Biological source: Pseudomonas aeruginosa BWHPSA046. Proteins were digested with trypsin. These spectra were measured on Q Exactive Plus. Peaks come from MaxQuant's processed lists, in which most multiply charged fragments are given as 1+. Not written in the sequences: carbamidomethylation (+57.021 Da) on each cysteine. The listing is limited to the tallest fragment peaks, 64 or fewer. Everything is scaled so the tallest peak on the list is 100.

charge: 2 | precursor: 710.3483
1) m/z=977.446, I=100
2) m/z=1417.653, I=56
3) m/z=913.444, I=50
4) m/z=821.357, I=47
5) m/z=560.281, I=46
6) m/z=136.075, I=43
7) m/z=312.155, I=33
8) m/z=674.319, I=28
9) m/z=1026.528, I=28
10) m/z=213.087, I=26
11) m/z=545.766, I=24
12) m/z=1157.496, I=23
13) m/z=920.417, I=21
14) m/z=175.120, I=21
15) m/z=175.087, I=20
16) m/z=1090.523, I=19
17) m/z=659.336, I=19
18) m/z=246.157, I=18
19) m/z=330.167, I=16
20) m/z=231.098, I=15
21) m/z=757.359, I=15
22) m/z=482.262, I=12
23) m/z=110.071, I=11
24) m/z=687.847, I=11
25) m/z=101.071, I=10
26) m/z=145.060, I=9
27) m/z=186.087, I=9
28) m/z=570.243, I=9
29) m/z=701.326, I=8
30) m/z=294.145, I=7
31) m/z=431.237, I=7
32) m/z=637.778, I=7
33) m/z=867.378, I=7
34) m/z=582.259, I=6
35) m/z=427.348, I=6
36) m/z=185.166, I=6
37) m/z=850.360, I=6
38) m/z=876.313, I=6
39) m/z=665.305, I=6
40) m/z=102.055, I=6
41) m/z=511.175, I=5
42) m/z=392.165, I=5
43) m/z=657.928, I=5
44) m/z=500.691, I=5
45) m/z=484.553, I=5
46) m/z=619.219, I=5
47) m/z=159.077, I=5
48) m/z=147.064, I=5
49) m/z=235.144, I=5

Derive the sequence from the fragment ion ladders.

Charge 2+ and m/z 710.3483 put the neutral mass of the precursor at 1418.682 Da.

y ions: C-terminus first, starting mass water plus a proton (19.018):
y1 175.120: +156.102 = R
y3 431.237: +256.117 = maybe Q + Q
y4 560.281: +129.044 = E
y5 674.319: +114.038 = N
y6 821.357: +147.038 = M(+15.99)
y7 920.417: +99.060 = V
y8 977.446: +57.029 = G
y9 1090.523: +113.077 = L/I
Interval from the last y ion to the full peptide (MH+): 329.17 = a gap of unknown composition

The b ladder begins at 1.007 (a proton) and is read from the N-terminus:
b2 231.098: +230.091 = perhaps E + T, or M + V (order unknown)
b3 330.167: +99.069 = V

What the steps support is <gap 230.091>VLGVM(ox)NE<gap 256.117>R; they leave the rest open. Read L as L or I.

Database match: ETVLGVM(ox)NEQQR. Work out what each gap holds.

230.091: ET, 230.090 by calculation
256.117: QQ, 256.117 by calculation
Whole peptide: calculated 1418.682 Da, measured 1418.682.

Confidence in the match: 99%
Assignments: 101.071 is immonium Q, 102.055 is a1, 175.120 is y1, 213.087 is b2-H2O, 231.098 is b2, 312.155 is b3-H2O, 330.167 is b3, 431.237 is y3, 482.262 is b5-H2O, 545.766 is y9 2+, 560.281 is y4, 674.319 is y5, 757.359 is y6-CH4SO, 821.357 is y6, 913.444 is y8-CH4SO, 920.417 is y7, 977.446 is y8, 1026.528 is y9-CH4SO, 1090.523 is y9